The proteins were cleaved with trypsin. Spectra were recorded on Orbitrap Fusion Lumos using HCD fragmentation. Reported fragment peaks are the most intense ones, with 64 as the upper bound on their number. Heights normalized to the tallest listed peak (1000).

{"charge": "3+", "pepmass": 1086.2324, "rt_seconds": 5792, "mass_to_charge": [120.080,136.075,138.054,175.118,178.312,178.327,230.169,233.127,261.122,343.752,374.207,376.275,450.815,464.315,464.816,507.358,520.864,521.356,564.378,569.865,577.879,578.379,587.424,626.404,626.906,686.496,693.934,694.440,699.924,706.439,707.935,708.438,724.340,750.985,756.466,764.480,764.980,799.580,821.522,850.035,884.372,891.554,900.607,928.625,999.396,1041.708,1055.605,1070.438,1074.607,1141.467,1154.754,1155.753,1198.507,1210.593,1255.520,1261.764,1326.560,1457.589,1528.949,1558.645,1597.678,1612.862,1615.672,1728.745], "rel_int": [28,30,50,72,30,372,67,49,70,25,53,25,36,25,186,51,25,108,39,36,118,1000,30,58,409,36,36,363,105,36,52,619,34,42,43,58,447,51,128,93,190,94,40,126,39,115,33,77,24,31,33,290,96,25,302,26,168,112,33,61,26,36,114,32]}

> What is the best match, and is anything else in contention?
[+229.1629]-K[+229.1629]VIEINPYLLGTMAGGAADC[+57.0215]SFWER, probability 0.99

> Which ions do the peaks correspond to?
[(120.080, "imm. F"), (136.075, "imm. Y"), (175.118, "y1"), (230.169, "intact tag"), (233.127, "internal PY-CO"), (261.122, "internal PY"), (343.752, "b2++"), (374.207, "internal PYL"), (464.816, "b4++"), (521.356, "b5++"), (569.865, "b6-NH3++"), (578.379, "b6++"), (587.424, "b1"), (626.906, "b7++"), (686.496, "b2"), (699.924, "b8-NH3++"), (708.438, "b8++"), (724.340, "y5"), (756.466, "b9-NH3++"), (764.980, "b9++"), (799.580, "b3"), (821.522, "b10++"), (850.035, "b11++"), (884.372, "y6"), (891.554, "b12-H2O++"), (928.625, "b4"), (999.396, "y7"), (1041.708, "b5"), (1070.438, "y8"), (1141.467, "y9"), (1155.753, "b6"), (1198.507, "y10"), (1255.520, "y11"), (1326.560, "y12"), (1457.589, "y13"), (1528.949, "b9"), (1558.645, "y14"), (1615.672, "y15"), (1728.745, "y16")]

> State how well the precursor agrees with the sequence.
Referenced to the computed m/z of 1086.2348, the error is -2.2 ppm.

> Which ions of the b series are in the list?
b1, b2, b3, b4, b5, b6, b7, b8, b9, b10 and b11.

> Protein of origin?
Proteasome subunit beta type-5 (PSMB5, P28074), residues 92 to 116.

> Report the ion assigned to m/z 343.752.
The signal at m/z 343.752 corresponds to b2++, namely the first 2 residues (KV), charge 2+.